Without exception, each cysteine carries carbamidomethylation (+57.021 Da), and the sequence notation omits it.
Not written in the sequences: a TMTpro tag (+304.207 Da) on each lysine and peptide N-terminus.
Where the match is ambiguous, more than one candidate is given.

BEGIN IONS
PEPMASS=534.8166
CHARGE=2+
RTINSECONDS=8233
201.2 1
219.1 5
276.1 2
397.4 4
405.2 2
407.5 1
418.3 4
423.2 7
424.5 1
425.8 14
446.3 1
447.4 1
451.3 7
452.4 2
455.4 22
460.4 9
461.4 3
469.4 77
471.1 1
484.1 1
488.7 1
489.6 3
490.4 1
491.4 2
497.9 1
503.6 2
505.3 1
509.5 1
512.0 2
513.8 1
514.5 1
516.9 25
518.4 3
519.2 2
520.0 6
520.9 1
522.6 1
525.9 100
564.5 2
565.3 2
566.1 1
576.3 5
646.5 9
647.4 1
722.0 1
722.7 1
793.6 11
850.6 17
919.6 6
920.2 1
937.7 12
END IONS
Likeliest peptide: LLDFGSL
Confidence in the match: confident
Runners-up: none
Calculated monoisotopic mass: 1067.6188 Da; Precursor mass error: -0.1 ppm; Share of listed intensity explained: 45%; Bonds covered: 5 of 6; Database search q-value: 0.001; Protein match: Small ribosomal subunit protein eS17 (Rps17, P63276); Location: 108-114; Neutral mass: 1067.619 Da; Specificity: one end was not made by the enzyme; Residues the ladder does not order: L2-D3
Peak identities:
m/z 219.1: y_2
m/z 405.2: y_4-H2O
m/z 418.3: b_1
m/z 423.2: y_4
m/z 525.9: precursor-H2O++
m/z 646.5: b_3
m/z 647.4: b_3 13C
m/z 793.6: b_4
m/z 850.6: b_5
m/z 919.6: b_6-H2O
m/z 937.7: b_6

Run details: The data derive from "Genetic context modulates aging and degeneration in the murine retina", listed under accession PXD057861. The specimen is from Mus musculus. The sample: material: retina; mixed conditions: nine mouse strains at 4, 12 and 18 months, both sexes, plus pooled carrier channel. Cleavage enzyme: trypsin. The instrument in this experiment was Orbitrap Eclipse; ions were fragmented by CID. Expect fragment mass errors of up to 0.5 m/z.